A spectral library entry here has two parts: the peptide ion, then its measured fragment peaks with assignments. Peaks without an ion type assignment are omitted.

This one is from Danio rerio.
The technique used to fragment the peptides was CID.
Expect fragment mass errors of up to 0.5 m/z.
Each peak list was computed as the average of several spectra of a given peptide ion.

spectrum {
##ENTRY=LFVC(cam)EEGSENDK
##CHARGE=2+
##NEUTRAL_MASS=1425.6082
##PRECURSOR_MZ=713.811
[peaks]
#1 583.80,100 y10++
#2 649.40,81 y6 or b5
#3 1166.60,64 y10
#4 1067.60,64 y9
#5 778.40,54 y7
#6 907.40,41 y8
#7 704.80,33 precursor-H2O++
#8 760.40,27 b6-H2O or y7-H2O
#9 261.20,27 b2
#10 592.40,23 y5
#11 376.20,19 y3
#12 657.40,19 y11++
#13 632.40,19 b5-NH3 or y6-NH3
#14 1050.40,19 y9-NH3
#15 233.20,19 a2
#16 505.40,11 y4
#17 835.40,10 b7
#18 908.40,10 y8 13C
#19 904.40,9 b8-H2O
}
Match confidence: 0.99

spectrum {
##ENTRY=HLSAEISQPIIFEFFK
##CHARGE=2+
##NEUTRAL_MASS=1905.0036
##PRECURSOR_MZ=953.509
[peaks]
#1 945.00,100 precursor-H2O++
#2 1040.60,96 y8
#3 1041.60,75 y8 13C
#4 1656.00,64 y14
#5 866.60,61 b8
#6 1255.80,57 y10
#7 717.40,55 y5
#8 1076.80,51 b10
#9 651.40,39 b6
#10 867.40,37 b8 13C
#11 830.60,32 y6
#12 738.60,30 b7
#13 538.20,30 b5
#14 1656.80,30 y14 13C
#15 1189.80,29 b11
#16 935.60,29 a9
#17 1368.80,29 y11
#18 1168.60,28 y9
#19 1369.80,26 y11 13C
#20 685.00,23 y11++
#21 1151.80,22 y9-NH3
#22 1569.00,22 y13
#23 718.60,21 y5 13C
#24 831.40,20 y6 13C
#25 1336.80,20 b12
#26 1191.00,17 b11 13C
}
Match confidence: 0.99

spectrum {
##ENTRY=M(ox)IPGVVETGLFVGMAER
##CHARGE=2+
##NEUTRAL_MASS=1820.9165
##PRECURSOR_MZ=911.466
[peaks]
#1 781.40,100 y15++
#2 563.20,34 y5
#3 1259.80,20 b12
#4 979.60,17 y9
#5 1561.80,16 y15
#6 1308.80,14 y12
#7 662.40,14 y6
#8 1563.00,14 y15 13C
#9 1309.80,13 y12 13C
#10 1209.80,13 y11
#11 1080.60,12 y10
#12 506.40,10 y4
#13 809.40,9 y7
#14 980.60,8 y9 13C
#15 1081.60,7 y10 13C
#16 1316.80,6 b13
}
Match confidence: 0.99

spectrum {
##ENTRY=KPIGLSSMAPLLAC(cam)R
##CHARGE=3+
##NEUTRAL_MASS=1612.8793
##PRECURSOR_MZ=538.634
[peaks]
#1 365.00,100 y6++
#2 729.20,51 y6
#3 406.00,51 y3
#4 519.00,40 y4
#5 604.60,36 b12++
#6 885.40,35 b9
#7 443.00,28 b9++
#8 730.20,25 y6 13C
#9 886.40,21 b9 13C
#10 400.80,14 y7++
#11 520.00,13 y4 13C
#12 407.00,12 y3 13C
#13 640.20,12 b13++
#14 632.20,11 y5
#15 335.00,11 y2
#16 532.80,9 precursor-H2O+++
#17 548.40,8 b11++
#18 814.20,8 b8
#19 1095.60,8 b11
#20 720.20,8 b14++
#21 631.20,7 b13-H2O++
#22 509.20,7 b5
}
Match confidence: 0.99

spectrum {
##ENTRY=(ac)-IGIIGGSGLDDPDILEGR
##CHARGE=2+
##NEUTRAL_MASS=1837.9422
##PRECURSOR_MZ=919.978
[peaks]
#1 799.60,100 y7
#2 1029.60,97 y9
#3 474.40,76 y4
#4 911.00,59 precursor-H2O++
#5 1040.60,46 b11
#6 914.40,36 y8
#7 679.40,35 b8-H2O
#8 1041.60,34 b11 13C
#9 800.40,32 y7 13C
#10 1365.80,28 b14
#11 587.40,27 y5
#12 1030.60,26 y9 13C
#13 475.40,21 y4 13C
#14 810.60,21 b9
#15 1199.60,19 y11
#16 757.40,18 y15++
#17 1478.80,17 b15
#18 1608.00,17 b16
#19 1343.80,17 y13
#20 1200.60,17 y11 13C
#21 1347.80,17 b14-H2O
#22 1286.60,16 y12
#23 496.40,14 b5
#24 553.40,12 b6
#25 361.20,12 y3
#26 1142.60,10 y10
#27 915.60,10 y8 13C
#28 697.40,9 b8
#29 811.40,9 b9 13C
}
Match confidence: 0.99